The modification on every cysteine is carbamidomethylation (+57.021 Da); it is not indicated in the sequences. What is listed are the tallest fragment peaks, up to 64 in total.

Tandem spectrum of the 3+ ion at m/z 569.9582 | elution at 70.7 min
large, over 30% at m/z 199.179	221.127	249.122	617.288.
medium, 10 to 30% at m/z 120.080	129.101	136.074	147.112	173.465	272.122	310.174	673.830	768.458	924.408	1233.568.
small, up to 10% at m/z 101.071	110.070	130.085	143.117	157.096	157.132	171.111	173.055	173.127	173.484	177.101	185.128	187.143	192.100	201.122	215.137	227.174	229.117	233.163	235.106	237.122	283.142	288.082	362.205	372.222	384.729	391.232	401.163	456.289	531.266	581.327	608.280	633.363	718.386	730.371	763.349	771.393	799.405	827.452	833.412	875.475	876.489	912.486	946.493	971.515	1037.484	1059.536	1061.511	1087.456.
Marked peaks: 110.070 -> Imm-H; 120.080 -> Imm-F; 129.101 -> y1-18; 130.085 -> y1-17; 136.074 -> Imm-Y; 143.117 -> internal IG-28; 147.112 -> y1; 171.111 -> internal IG; 173.055 -> internal GD; 187.143 -> internal TI-28; 199.179 -> internal LI-28; 201.122 -> internal DL-28; 215.137 -> internal TI; 221.127 -> a2; 227.174 -> internal LI; 229.117 -> internal DL; 249.122 -> b2; 288.082 -> internal GDD; 310.174 -> y2; 362.205 -> b3; 401.163 -> internal IGDD; 531.266 -> y9^2; 581.327 -> y5; 608.280 -> y11-18^2; 617.288 -> y11^2; 673.830 -> y12^2; 718.386 -> y6; 730.371 -> y13^2; 833.412 -> y7; 946.493 -> y8; 1061.511 -> y9; 1233.568 -> y11
Rank 1: TFLIGDDLDHGTIYK
Match confidence: 0.99
Modified residues: none; Elemental formula: C78H118N18O25; Monoisotopic mass: 1706.8516 Da; Precursor error: +0.7 ppm; Intensity explained: 71%; Cleavages seen: 10 of 14; Order not shown by the fragments: T1-F2, G5-D6, G11-I13

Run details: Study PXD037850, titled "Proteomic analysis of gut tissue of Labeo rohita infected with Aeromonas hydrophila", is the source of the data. Taxonomy: Labeo rohita. Conditions of this sample: material: intestine tissue; treatment: vehicle (PBS injection); time: 48 hours post infection. Digestion: trypsin. Note that the data were acquired on Orbitrap Fusion with HCD fragmentation.